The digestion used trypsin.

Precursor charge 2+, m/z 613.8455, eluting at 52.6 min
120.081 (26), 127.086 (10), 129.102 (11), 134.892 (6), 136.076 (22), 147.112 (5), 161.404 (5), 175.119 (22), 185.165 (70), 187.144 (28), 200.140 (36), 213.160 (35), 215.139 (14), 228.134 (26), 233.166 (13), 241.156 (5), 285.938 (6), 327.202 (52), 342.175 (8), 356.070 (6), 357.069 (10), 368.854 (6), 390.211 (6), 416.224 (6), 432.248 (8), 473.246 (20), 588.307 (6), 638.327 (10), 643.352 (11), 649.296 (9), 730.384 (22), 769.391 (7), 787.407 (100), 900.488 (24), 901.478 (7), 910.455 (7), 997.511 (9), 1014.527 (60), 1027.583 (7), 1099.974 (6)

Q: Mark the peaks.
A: y1 +R (175.119), y4 +GPS (416.224), y5 +G (473.246), y7 +GL (643.352), y8 +S (730.384), y9 +G (787.407), y10 +I (900.488), y11 +N (1014.527), b2 +VI (213.160), b3 +N (327.202), y3-NH3 (342.175), y9-H2O (769.391), y11-NH3 (997.511), a2 (185.165), int(IN-CO) (200.140), int(IN) (228.134)

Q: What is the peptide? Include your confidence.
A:
1) VINIGSGLGGPSR | 99%

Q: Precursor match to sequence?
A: The error is -1.2 ppm relative to the theoretical m/z of 613.8462.